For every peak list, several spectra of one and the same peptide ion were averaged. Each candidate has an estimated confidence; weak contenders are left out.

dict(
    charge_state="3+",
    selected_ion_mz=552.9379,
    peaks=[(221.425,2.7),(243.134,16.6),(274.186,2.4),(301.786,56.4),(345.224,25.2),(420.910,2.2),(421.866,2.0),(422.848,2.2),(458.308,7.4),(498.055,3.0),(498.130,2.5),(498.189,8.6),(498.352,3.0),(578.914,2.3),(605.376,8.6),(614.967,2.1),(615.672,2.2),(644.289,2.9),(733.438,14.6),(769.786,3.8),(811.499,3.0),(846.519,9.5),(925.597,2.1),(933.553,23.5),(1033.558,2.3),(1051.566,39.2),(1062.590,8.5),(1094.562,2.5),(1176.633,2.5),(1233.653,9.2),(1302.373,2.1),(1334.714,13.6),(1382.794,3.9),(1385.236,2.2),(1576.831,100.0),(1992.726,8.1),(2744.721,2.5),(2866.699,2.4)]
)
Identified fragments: y2 (274.186) | y3 (345.224) | y4 (458.308) | y5 (605.376) | y6 (733.438) | y7 (846.519) | y8 (933.553) | y9 (1062.590) | y10 (1176.633) | y11 (1233.653) | b2 (243.134)
Best match: LET(+79.97)GNESLQFIAVR, 98%
Modified residues: phosphorylation on T3
Explained intensity: 31%
Bond coverage: 11 of 13
From protein: NH(3)-dependent NAD(+) synthetase (nadE, P18843)
Species: Escherichia coli

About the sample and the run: The sample derives from Escherichia coli. Dissociation method: HCD.